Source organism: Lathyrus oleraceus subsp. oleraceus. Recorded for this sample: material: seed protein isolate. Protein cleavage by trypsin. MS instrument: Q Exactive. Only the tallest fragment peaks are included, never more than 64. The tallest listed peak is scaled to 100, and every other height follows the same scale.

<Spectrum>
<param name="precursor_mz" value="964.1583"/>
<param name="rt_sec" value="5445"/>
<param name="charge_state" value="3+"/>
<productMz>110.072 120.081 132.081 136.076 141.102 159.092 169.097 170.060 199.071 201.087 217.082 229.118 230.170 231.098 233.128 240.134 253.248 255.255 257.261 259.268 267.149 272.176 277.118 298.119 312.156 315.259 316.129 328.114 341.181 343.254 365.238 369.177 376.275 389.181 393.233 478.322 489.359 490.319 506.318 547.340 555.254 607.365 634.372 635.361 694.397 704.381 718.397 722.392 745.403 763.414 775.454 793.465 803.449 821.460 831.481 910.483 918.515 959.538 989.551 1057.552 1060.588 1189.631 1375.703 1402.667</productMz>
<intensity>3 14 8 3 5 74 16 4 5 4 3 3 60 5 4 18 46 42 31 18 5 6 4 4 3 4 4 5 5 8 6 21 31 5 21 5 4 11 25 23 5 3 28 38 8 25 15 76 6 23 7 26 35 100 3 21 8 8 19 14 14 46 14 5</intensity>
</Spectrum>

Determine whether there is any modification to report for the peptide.
Yes. Reportable: a TMT 6/10/11-plex tag on the N-terminus and a TMT 6/10/11-plex tag on K21.

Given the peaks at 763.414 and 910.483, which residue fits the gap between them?
A difference of 147.069 is observed; it matches phenylalanine (F), residue mass 147.068.

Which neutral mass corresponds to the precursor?
The expression (m/z − 1.00728) × 3 evaluates to 2889.453 Da.

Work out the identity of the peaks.
376.275	y1+
490.319	y2+
547.340	y3+
634.372	y4+
763.414	y5+
910.483	y6+
1057.552	y7+
1402.667	y10+
393.233	b1+
506.318	b2+
635.361	b3+
722.392	b4+
821.460	b5+
918.515	b6+
989.551	b7+
1060.588	b8+
1189.631	b9+
1375.703	b10+
745.403	y5-H2O+
704.381	b4-H2O+
803.449	b5-H2O+
365.238	a1+
478.322	a2+
607.365	a3+
694.397	a4+
793.465	a5+
141.102	PA-CO internal
169.097	PA internal
199.071	ES-H2O internal
201.087	AE internal
217.082	ES internal
229.118	LD internal
231.098	TE internal
240.134	PAA internal
277.118	EF internal
298.119	EW-H2O internal
316.129	EW internal
369.177	PAAE internal
555.254	PAAEW internal
120.081	imm. F
136.076	imm. Y
159.092	imm. W
230.170	intact tag

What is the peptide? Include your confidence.
1. [+229.1629]-YIESVPAAEWLDTEFFESGNK[+229.1629]: firm, 99%